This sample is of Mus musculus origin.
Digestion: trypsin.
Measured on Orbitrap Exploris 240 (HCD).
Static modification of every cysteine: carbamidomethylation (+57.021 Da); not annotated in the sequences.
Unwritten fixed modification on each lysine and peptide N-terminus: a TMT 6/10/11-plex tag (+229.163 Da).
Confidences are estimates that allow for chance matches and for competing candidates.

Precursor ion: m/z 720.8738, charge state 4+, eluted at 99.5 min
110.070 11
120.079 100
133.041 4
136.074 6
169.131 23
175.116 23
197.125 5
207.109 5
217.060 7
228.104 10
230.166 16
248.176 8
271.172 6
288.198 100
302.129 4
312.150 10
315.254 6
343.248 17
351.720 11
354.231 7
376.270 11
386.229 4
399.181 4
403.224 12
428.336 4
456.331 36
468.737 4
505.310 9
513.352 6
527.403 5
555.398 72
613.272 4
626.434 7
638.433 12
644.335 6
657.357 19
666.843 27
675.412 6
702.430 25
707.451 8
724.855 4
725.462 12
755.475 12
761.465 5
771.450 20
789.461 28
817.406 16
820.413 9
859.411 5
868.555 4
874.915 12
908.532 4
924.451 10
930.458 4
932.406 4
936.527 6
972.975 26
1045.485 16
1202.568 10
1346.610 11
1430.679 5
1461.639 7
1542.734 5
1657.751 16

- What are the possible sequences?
  IIVM[Oxidation]SFPVDSVDIGFRNQVDDIR - 99%

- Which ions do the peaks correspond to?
  120.079 = Imm-F, 169.131 = internal PV-CO, 175.116 = y(1), 197.125 = internal PV, 230.166 = tag ion, 271.172 = y(2)-NH3, 288.198 = y(2), 302.129 = internal VDS, 312.150 = internal PVD, 315.254 = a(1), 343.248 = b(1), 399.181 = internal PVDS, 403.224 = y(3), 428.336 = a(2), 456.331 = b(2), 527.403 = a(3), 555.398 = b(3), 613.272 = internal PVDSVD, 638.433 = b(4)-CH4SO, 666.843 = y(11)++, 702.430 = b(4), 725.462 = b(5)-CH4SO, 761.465 = a(5), 771.450 = b(5)-H2O, 789.461 = b(5), 817.406 = y(14)++, 859.411 = y(7), 874.915 = y(15)++, 908.532 = a(6), 924.451 = y(16)++, 936.527 = b(6), 972.975 = y(17)++, 1202.568 = y(10)-NH3, 1430.679 = y(12)-NH3

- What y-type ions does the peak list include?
  y1, y2, y3, y7, y11, y14, y15, y16 and y17.

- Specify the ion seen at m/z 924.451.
  Ion y(16)++ is the peak at m/z 924.451: the last 16 residues (VDSVDIGFRNQVDDIR), charge 2+.